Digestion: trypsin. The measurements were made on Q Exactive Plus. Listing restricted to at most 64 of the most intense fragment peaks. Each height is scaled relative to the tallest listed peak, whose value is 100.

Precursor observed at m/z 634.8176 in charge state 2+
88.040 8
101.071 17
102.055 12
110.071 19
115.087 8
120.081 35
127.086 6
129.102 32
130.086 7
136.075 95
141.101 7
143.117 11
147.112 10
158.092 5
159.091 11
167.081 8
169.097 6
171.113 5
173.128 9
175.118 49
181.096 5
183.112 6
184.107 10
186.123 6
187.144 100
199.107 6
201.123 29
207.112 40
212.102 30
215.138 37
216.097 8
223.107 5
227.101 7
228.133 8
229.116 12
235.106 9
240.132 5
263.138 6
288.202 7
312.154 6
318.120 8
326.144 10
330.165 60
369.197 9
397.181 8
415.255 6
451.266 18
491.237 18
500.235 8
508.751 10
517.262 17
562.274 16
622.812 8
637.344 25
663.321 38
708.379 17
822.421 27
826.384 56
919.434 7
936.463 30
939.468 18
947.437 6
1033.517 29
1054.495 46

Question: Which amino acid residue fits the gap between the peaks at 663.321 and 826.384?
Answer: Taking the difference yields 163.063, in agreement with tyrosine (Y), residue mass 163.063.

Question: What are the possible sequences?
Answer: TLDIYTAGVC[+57.0215]R - 99%

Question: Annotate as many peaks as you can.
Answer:
| m/z | ion |
|---|---|
| 88.040 | imm D |
| 136.075 | imm Y |
| 158.092 | y1-NH3 |
| 175.118 | y1 |
| 187.144 | a2 |
| 201.123 | int. LD-CO |
| 215.138 | b2 |
| 228.133 | int. AGV |
| 229.116 | int. LD |
| 312.154 | b3-H2O |
| 318.120 | y2-NH3 |
| 330.165 | b3 |
| 491.237 | y4 |
| 562.274 | y5 |
| 663.321 | y6 |
| 826.384 | y7 |
| 939.468 | y8 |
| 1054.495 | y9 |

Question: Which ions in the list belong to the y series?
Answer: y1, y4, y5, y6, y7, y8 and y9.

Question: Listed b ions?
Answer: b2 and b3.